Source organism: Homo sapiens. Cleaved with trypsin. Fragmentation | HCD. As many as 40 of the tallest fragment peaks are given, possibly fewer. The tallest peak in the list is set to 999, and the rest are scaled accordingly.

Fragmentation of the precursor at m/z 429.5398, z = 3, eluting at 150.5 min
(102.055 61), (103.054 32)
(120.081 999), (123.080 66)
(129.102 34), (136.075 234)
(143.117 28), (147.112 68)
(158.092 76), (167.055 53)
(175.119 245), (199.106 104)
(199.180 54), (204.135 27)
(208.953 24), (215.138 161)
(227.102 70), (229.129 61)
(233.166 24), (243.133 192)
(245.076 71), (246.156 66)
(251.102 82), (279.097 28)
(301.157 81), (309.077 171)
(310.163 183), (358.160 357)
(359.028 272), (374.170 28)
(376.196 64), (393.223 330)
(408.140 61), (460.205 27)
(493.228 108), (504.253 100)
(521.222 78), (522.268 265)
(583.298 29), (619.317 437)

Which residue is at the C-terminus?
Arginine (R).

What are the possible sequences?
IEDYFPEFAR (very strong)

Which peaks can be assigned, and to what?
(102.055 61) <imm E>, (103.054 32) <unassigned>
(120.081 999) <imm F>, (123.080 66) <unassigned>
(129.102 34) <unassigned>, (136.075 234) <imm Y>
(143.117 28) <unassigned>, (147.112 68) <unassigned>
(158.092 76) <y1-NH3>, (167.055 53) <unassigned>
(175.119 245) <y1>, (199.106 104) <int. PE-CO>
(199.180 54) <unassigned>, (204.135 27) <unassigned>
(208.953 24) <unassigned>, (215.138 161) <a2>
(227.102 70) <int. PE>, (229.129 61) <y2-NH3>
(233.166 24) <unassigned>, (243.133 192) <b2>
(245.076 71) <int. ED>, (246.156 66) <y2>
(251.102 82) <int. DY-CO>, (279.097 28) <int. DY>
(301.157 81) <y5-H2O 2+>, (309.077 171) <unassigned>
(310.163 183) <y5 2+>, (358.160 357) <b3>
(359.028 272) <unassigned>, (374.170 28) <int. FPE>
(376.196 64) <y3-NH3>, (393.223 330) <y3>
(408.140 61) <int. EDY>, (460.205 27) <unassigned>
(493.228 108) <a4>, (504.253 100) <y4-H2O>
(521.222 78) <b4>, (522.268 265) <y4>
(583.298 29) <unassigned>, (619.317 437) <y5>

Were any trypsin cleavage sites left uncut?
Zero missed sites.

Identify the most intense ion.
The ion observed at m/z 120.081 is imm F. It represents the immonium ion of phenylalanine.

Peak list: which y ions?
y1, y2, y3, y4 and y5.

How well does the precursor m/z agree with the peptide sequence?
With a calculated m/z of 429.5399, the error comes to -0.3 ppm.